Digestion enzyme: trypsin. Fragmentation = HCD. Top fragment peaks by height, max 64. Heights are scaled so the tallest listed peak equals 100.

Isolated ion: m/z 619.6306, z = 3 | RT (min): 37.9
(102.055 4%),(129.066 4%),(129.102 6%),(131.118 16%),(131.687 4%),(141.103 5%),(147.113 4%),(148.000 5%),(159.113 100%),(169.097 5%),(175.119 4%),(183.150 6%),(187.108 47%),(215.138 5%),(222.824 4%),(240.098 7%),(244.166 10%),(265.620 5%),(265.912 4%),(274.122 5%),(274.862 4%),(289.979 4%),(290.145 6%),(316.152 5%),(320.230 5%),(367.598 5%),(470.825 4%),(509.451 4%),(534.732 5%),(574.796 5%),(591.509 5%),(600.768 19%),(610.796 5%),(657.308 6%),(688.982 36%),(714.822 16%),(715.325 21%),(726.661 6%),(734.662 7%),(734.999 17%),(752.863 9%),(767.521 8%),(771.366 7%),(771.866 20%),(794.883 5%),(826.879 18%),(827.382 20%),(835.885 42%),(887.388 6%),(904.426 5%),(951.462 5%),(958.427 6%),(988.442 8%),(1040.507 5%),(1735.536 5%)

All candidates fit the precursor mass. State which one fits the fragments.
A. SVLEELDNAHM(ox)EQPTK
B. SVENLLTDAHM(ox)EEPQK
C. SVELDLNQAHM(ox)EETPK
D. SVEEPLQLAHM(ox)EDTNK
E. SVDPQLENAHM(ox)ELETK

C - SVELDLNQAHM(ox)EETPK. How many b and y ions match? 4 for A, 5 for B, 11 for C, 5 for D and 3 for E.

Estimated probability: 99%
Assignments: imm. E (102.055), y1-18 (129.102), y1 (147.113), a2 (159.113), b2-18 (169.097), b2 (187.108), y2 (244.166), b3 (316.152), y10(2+) (600.768), y11(2+) (657.308), y12(2+) (714.822), y12(2+) isotope (715.325), y13(2+) (771.366), y14-18(2+) (826.879), y14-17(2+) (827.382), y14(2+) (835.885), y7 (887.388), y8 (958.427)